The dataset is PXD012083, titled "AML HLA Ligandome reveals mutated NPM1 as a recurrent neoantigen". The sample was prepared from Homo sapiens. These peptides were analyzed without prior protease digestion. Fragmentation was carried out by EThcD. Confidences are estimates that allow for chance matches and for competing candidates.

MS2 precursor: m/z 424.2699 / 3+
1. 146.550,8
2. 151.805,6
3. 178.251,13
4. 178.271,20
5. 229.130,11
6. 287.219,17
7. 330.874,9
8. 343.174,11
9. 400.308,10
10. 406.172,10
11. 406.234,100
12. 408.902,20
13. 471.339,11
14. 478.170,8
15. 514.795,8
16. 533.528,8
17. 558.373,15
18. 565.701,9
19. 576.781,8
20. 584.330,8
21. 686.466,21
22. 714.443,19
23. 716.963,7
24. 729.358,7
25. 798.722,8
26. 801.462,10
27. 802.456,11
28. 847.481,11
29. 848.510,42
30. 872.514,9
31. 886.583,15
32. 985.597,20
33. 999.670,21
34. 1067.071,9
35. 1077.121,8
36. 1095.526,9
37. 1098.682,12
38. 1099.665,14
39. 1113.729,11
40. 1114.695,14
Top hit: RLLASKSLLNR [almost certain]
PTMs: none
Calculated monoisotopic mass: 1269.7881 Da
Mass error: -0.2 ppm
Share of listed intensity explained: 35%
Source protein: Translocon-associated protein subunit beta (SSR2, P43308)
Protein positions: 22-32
Organism: Homo sapiens
Observed mass: 1269.788 Da
Explained peaks: 1114.695: y10, 714.443: z6, 801.462: z7, 872.514: z8, 985.597: z9, 1098.682: z10, 287.219: c2, 400.308: c3, 471.339: c4, 558.373: c5, 686.466: c6, 886.583: c8, 999.670: c9, 1113.729: c10